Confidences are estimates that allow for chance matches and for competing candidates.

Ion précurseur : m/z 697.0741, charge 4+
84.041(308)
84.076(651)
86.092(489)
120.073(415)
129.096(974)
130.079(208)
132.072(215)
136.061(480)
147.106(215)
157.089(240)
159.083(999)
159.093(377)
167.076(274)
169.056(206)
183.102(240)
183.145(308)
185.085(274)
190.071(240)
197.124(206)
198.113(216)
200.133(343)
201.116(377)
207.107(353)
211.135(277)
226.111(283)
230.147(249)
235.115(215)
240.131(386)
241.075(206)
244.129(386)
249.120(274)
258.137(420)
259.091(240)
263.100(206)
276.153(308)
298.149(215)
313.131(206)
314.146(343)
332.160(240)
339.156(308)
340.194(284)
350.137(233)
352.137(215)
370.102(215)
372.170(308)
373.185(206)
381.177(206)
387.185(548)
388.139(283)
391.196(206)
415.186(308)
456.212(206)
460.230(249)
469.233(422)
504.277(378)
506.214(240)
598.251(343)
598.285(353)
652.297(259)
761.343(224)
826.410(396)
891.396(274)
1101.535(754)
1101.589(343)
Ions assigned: y(2)+ +EK (276.15), y(7)+ (891.40), y(9)+ +PI (1101.54), b(2)+ +DK (244.13), b(3)+ +F (391.20), b(19)+++ (761.34), y(3)-H2O+ (387.19), b(3)-H2O+ (373.19), W immonium (159.09)
ID: DKFDSQC[+57.0215]GWPSFTKPIEEEVEEK
Confidence: probable
Alternative assignments: none
Modifications: carbamidomethylation on C7
Precursor error: +3.0 ppm
Matched intensity: 16%
Cleavages seen: 6 of 22
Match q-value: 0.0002
Protein: Peptide methionine sulfoxide reductase MsrB (msrB, P54155)
Position in protein: 56-78
Organism: Bacillus subtilis

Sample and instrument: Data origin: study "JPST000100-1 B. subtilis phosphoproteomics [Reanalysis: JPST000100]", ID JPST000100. Organism of origin: Bacillus subtilis. The sample: extract: phosphopeptide enrichment. Digest: trypsin. Instrument used: TripleTOF 5600.